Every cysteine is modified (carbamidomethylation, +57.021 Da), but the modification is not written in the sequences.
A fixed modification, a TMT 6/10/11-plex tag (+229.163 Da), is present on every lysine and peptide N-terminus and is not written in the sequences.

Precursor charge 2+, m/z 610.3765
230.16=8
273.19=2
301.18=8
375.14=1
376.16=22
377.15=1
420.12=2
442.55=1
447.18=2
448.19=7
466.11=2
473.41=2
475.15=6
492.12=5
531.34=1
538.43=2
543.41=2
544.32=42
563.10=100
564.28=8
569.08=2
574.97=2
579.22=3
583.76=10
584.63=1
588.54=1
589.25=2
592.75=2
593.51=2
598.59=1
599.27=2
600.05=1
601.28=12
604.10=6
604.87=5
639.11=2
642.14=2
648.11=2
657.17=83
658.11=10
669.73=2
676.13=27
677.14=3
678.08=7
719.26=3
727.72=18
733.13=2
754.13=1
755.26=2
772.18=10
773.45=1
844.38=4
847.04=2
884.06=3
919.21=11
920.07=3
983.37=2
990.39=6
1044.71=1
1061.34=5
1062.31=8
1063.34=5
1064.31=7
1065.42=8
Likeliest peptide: AFDLPAK (0.99)
PTMs: only the fixed ones | Mass error: +0.5 ppm | From protein: Synaptotagmin-6 (Syt6, Q9R0N8) | Protein positions: 254-260 | Species: Mus musculus | Precursor neutral mass: 1218.738 Da | Stretches of unproven order: P5-A6
What each peak is:
230.16=8 (?)
273.19=2 (?)
301.18=8 (b_1)
375.14=1 (?)
376.16=22 (y_1)
377.15=1 (y_1 13C)
420.12=2 (?)
442.55=1 (?)
447.18=2 (?)
448.19=7 (b_2)
466.11=2 (?)
473.41=2 (?)
475.15=6 (?)
492.12=5 (?)
531.34=1 (?)
538.43=2 (?)
543.41=2 (?)
544.32=42 (y_3)
563.10=100 (b_3)
564.28=8 (b_3 13C)
569.08=2 (?)
574.97=2 (?)
579.22=3 (?)
583.76=10 (?)
584.63=1 (?)
588.54=1 (?)
589.25=2 (?)
592.75=2 (?)
593.51=2 (?)
598.59=1 (?)
599.27=2 (?)
600.05=1 (?)
601.28=12 (p-H2O 2+)
604.10=6 (?)
604.87=5 (?)
639.11=2 (?)
642.14=2 (?)
648.11=2 (?)
657.17=83 (y_4)
658.11=10 (?)
669.73=2 (?)
676.13=27 (b_4)
677.14=3 (b_4 13C)
678.08=7 (?)
719.26=3 (?)
727.72=18 (?)
733.13=2 (?)
754.13=1 (?)
755.26=2 (?)
772.18=10 (y_5)
773.45=1 (?)
844.38=4 (b_6)
847.04=2 (?)
884.06=3 (?)
919.21=11 (y_6)
920.07=3 (y_6 13C)
983.37=2 (?)
990.39=6 (?)
1044.71=1 (?)
1061.34=5 (?)
1062.31=8 (?)
1063.34=5 (?)
1064.31=7 (?)
1065.42=8 (?)

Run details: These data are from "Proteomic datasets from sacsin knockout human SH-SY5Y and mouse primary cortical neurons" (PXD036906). The sample derives from Mus musculus. Proteins were proteolysed with trypsin. MS/MS fragmentation: CID. The fragment scans are low resolution (about ±0.5 m/z).